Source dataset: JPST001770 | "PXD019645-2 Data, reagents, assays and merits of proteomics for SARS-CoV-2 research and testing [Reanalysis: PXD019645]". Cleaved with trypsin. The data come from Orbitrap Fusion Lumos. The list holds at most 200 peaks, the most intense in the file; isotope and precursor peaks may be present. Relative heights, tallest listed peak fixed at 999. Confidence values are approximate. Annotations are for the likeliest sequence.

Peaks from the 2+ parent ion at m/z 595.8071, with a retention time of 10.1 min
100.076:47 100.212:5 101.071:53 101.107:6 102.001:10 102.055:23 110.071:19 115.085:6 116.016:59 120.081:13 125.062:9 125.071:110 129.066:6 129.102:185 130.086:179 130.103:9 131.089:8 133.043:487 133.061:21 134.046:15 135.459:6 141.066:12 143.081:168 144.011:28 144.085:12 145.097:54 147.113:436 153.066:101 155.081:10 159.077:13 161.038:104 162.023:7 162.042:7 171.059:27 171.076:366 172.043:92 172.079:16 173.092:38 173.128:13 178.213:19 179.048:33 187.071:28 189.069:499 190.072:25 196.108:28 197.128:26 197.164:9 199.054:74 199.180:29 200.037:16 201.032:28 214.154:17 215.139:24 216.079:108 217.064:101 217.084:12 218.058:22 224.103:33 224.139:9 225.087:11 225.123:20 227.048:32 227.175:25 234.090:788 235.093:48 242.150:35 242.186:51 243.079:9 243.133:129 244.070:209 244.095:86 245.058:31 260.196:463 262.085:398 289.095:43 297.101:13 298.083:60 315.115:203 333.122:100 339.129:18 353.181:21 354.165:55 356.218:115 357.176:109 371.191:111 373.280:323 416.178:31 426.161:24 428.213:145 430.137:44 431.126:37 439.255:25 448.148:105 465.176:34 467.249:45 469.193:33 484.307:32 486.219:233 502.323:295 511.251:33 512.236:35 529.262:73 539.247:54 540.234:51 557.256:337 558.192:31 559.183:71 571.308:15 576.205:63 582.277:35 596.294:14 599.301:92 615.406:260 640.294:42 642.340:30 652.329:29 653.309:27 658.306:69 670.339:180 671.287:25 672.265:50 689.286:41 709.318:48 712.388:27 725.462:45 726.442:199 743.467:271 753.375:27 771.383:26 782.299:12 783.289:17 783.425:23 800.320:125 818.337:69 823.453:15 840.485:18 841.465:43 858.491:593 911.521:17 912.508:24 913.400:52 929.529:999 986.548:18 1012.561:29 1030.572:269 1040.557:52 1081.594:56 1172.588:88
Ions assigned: y1 +K = 147.113; y2 +L = 260.196; y3 +I = 373.280; y4 +E = 502.323; y5 +L = 615.406; y6 +Q = 743.467; y7 +D = 858.491; y8 +A = 929.529; y9 +T = 1030.572; b2 +C(+57.02)T = 262.085; b3 +A = 333.122; b4 +D = 448.148; b5 +Q = 576.205; b6 +L = 689.286; b7 +E = 818.337; y1-H2O = 129.102; y1-NH3 = 130.086; y2-H2O = 242.186; y4-H2O = 484.307; y6-NH3 = 726.442; y7-H2O = 840.485; y7-NH3 = 841.465; y8-H2O = 911.521; y8-NH3 = 912.508; y9-H2O = 1012.561; b3-H2O = 315.115; b4-H2O = 430.137; b5-H2O = 558.192; b5-NH3 = 559.183; b6-H2O = 671.287; b6-NH3 = 672.265; b7-H2O = 800.320; b8-H2O = 913.400; a1 = 133.043; a2 = 234.090; int(TA-CO) = 145.097; int(TA-H2O) = 155.081; int(AD-CO) = 159.077; int(TA) = 173.092; int(AD) = 187.071; int(IL-CO) = 199.180; int(QL-CO) = 214.154; int(LE-CO) = 215.139; int(LE-H2O) = 225.123; int(IL) = 227.175; int(QL) = 242.150; int(LE) = 243.133; int(QLE-H2O) = 353.181; int(LEI) = 356.218; int(DQL) = 357.176; int(QLE) = 371.191; int(TADQ) = 416.178; int(ADQL) = 428.213; int(DQLE) = 486.219; Q immonium = 101.071; K immonium = 101.107; E immonium = 102.055; y1-NH3 isotope = 131.089; a1 isotope = 134.046; a2 isotope = 235.093
Assignment: C(+57.02)TADQLEILK
How sure: very high, 99%
Close rivals: n/a
Mods: carbamidomethylation on C1; Chemical formula: C50H87N13O18S; Precursor error: -1.4 ppm; Explained intensity: 65%; Measured neutral mass: 1189.600 Da